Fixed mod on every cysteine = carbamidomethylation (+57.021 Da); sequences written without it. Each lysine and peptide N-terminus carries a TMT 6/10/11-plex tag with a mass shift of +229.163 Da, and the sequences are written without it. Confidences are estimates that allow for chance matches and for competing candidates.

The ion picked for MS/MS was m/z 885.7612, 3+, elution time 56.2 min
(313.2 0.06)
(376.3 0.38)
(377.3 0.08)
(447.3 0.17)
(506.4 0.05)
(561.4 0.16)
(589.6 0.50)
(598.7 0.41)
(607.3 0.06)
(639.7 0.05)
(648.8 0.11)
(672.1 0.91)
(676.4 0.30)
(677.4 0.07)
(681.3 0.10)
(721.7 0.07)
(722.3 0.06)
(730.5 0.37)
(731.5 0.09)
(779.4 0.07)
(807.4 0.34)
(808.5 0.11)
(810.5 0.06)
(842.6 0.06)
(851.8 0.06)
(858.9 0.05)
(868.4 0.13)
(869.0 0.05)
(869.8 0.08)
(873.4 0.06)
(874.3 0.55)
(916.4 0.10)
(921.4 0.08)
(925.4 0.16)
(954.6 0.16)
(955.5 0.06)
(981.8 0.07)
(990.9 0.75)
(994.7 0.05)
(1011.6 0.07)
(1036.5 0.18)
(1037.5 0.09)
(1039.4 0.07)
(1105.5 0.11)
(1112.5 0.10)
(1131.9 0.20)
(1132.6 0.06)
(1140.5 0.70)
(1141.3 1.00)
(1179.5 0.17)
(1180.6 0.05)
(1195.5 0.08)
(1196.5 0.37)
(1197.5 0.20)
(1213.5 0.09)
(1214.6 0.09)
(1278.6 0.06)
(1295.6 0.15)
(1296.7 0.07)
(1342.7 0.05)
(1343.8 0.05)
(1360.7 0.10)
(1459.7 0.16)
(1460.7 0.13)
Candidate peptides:
1. AMEFVFGTTFVCDNMDNAK (prob. 99%)
Formula: C111[13C]8H181N25[15N]2O35S3; Precursor mass error: +1.2 ppm; Share of listed intensity explained: 69%; Backbone bonds with an ion: 11 of 18; Source protein: Structural maintenance of chromosomes protein 2 (SMC2, O95347); Species: Homo sapiens; Neutral mass: 2654.262 Da; Stretches of unproven order: A1-F6, N14-M15
What each peak is:
(313.2 0.06) ?
(376.3 0.38) y(1)
(377.3 0.08) y(1) isotope
(447.3 0.17) y(2)
(506.4 0.05) ?
(561.4 0.16) y(3)
(589.6 0.50) ?
(598.7 0.41) b(9)-H2O^2+ or y(8)^2+
(607.3 0.06) b(9)^2+
(639.7 0.05) ?
(648.8 0.11) ?
(672.1 0.91) b(10)-H2O^2+
(676.4 0.30) y(4)
(677.4 0.07) y(4) isotope
(681.3 0.10) b(10)^2+
(721.7 0.07) ?
(722.3 0.06) ?
(730.5 0.37) b(11)^2+
(731.5 0.09) ?
(779.4 0.07) a(5)
(807.4 0.34) y(5) or b(5)
(808.5 0.11) ?
(810.5 0.06) b(12)^2+
(842.6 0.06) ?
(851.8 0.06) ?
(858.9 0.05) b(13)-H2O^2+
(868.4 0.13) b(13)^2+
(869.0 0.05) ?
(869.8 0.08) ?
(873.4 0.06) ?
(874.3 0.55) ?
(916.4 0.10) ?
(921.4 0.08) y(6)
(925.4 0.16) y(14)^2+ or b(14)^2+
(954.6 0.16) b(6)
(955.5 0.06) b(6) isotope
(981.8 0.07) ?
(990.9 0.75) b(15)^2+
(994.7 0.05) ?
(1011.6 0.07) b(7)
(1036.5 0.18) y(7)
(1037.5 0.09) y(7) isotope
(1039.4 0.07) ?
(1105.5 0.11) b(17)^2+
(1112.5 0.10) b(8) or y(17)^2+
(1131.9 0.20) ?
(1132.6 0.06) ?
(1140.5 0.70) b(18)^2+
(1141.3 1.00) ?
(1179.5 0.17) y(8)-NH3
(1180.6 0.05) y(8)-NH3 isotope
(1195.5 0.08) b(9)-H2O
(1196.5 0.37) y(8)
(1197.5 0.20) y(8) isotope
(1213.5 0.09) b(9)
(1214.6 0.09) ?
(1278.6 0.06) y(9)-NH3
(1295.6 0.15) y(9)
(1296.7 0.07) y(9) isotope
(1342.7 0.05) b(10)-H2O
(1343.8 0.05) b(10)-H2O isotope
(1360.7 0.10) b(10)
(1459.7 0.16) b(11)
(1460.7 0.13) b(11) isotope

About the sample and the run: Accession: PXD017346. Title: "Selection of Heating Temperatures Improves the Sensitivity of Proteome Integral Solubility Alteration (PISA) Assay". The biological source of the sample is Homo sapiens. Conditions of this sample: material: cell line lysate. The protease here was trypsin. How were the spectra acquired? On Orbitrap Fusion, using CID. Expect fragment mass errors of up to 0.5 m/z.